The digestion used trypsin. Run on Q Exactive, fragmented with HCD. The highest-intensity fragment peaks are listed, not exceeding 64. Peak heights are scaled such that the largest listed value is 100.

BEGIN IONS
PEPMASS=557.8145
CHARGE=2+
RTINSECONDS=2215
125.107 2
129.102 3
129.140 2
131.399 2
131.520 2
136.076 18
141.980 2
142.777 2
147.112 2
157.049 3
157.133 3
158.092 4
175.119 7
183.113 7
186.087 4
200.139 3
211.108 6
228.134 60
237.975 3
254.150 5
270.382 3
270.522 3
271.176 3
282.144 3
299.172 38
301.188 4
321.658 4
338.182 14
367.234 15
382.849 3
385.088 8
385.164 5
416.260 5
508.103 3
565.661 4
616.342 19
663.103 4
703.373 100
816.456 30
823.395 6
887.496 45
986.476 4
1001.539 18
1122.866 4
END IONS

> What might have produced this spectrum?
INAISAEQIR (prob. 99%)

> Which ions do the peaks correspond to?
mz,ion
158.092,y1-NH3
175.119,y1
186.087,internal NA
200.139,a2
211.108,b2-NH3
228.134,b2
271.176,a3
282.144,b3-NH3
299.172,b3
416.260,y3
616.342,y5
703.373,y6
816.456,y7
887.496,y8
1001.539,y9

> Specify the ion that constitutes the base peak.
The peak at m/z 703.373 is the ion y6, which here means the last 6 residues (SAEQIR), charge 1+.